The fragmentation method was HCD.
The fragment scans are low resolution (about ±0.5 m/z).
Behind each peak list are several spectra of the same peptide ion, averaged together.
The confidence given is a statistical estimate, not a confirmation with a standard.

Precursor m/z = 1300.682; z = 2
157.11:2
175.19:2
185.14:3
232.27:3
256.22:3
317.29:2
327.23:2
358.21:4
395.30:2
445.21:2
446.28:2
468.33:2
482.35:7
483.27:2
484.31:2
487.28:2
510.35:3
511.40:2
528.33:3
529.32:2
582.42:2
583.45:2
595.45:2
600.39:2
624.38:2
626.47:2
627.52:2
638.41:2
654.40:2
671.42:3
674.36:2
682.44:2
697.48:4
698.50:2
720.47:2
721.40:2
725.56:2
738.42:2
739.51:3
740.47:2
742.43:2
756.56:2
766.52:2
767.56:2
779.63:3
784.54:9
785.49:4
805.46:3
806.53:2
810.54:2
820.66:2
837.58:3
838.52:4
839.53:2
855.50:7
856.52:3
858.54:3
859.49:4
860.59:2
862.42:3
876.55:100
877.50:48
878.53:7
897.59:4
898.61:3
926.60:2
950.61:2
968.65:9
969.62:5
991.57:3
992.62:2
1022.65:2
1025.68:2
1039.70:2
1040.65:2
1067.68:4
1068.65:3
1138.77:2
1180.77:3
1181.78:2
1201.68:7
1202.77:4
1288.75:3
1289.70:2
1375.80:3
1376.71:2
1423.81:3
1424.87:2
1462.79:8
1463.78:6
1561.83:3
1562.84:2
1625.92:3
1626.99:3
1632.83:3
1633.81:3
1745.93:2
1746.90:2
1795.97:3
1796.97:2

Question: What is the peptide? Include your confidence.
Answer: ALALDGTNVLAVSSSPIDPPSISYGR
Assignment confidence: confident
Other possibilities: -

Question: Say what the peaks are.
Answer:
175.19  y1+
185.14  b2+
232.27  y2+
256.22  b3+
395.30  y3+
482.35  y4+
483.27  y4+ iso1
484.31  b5+
624.38  b7-H2O+
682.44  y6+
738.42  b8-H2O+
739.51  b8-NH3+
740.47  b8-NH3+ iso1
756.56  b8+
779.63  y7+
837.58  b9-H2O+
838.52  b9-NH3+
839.53  b9-NH3+ iso1
855.50  b9+
856.52  b9+ iso1
858.54  y8-H2O+
859.49  y8-NH3+
860.59  y8-NH3+ iso1
876.55  y8+
877.50  y8+ iso1
950.61  b10-H2O+
968.65  b10+
969.62  b10+ iso1
991.57  y9+
992.62  y9+ iso1
1022.65  b11-NH3+
1039.70  b11+
1040.65  b11+ iso1
1138.77  b12+
1201.68  y11+
1202.77  y11+ iso1
1288.75  y12+
1289.70  y12+ iso1
1375.80  y13+
1376.71  y13+ iso1
1462.79  y14+
1463.78  y14+ iso1
1561.83  y15+
1562.84  y15+ iso1
1632.83  y16+
1633.81  y16+ iso1

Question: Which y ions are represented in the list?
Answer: y1, y2, y3, y4, y6, y7, y8, y9, y11, y12, y13, y14, y15 and y16.